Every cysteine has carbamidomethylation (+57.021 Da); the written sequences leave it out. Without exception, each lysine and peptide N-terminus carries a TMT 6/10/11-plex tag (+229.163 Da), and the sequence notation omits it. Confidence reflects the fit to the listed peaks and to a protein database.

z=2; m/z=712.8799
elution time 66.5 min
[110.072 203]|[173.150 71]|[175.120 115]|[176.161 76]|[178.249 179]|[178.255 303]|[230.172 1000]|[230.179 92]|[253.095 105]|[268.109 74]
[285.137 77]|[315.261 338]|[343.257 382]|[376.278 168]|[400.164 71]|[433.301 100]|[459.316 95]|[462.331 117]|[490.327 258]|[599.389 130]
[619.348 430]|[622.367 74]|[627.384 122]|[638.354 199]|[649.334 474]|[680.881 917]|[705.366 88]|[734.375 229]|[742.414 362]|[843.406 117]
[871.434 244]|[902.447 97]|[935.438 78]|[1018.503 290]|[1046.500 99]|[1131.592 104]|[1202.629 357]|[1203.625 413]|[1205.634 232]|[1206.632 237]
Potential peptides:
#1 LFHDCM(ox)K	confident
PTMs: oxidation on M6
Error: +6.6 ppm
Share of listed intensity explained: 61%
Backbone bonds with an ion: 6 of 6
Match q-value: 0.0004
Source protein: DNA primase (dnaG, B8FTY2)
Organism: Desulfitobacterium hafniense
Measured neutral mass: 1423.745 Da
Fragment matches:
  110.072 Imm-H
  230.172 intact tag
  315.261 a1
  343.257 b1
  376.278 y1
  400.164 FHD internal
  459.316 y2-64
  462.331 a2
  490.327 b2
  599.389 a3
  619.348 y3-64
  627.384 b3
  680.881 precursor-64^2
  734.375 y4-64
  742.414 b4
  871.434 y5-64
  902.447 b5
  935.438 y5
  1018.503 y6-64

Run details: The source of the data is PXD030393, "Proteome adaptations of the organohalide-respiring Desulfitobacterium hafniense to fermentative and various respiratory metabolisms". The sample is from Desulfitobacterium hafniense DCB-2. Conditions of this sample: strain: DCB-2; material: cells; extract: OFF-Gel peptide fraction; fraction: 09. Peptides were produced with trypsin as the protease. The peptide ions were fragmented by HCD; the mass spectrometer was Orbitrap Fusion Lumos.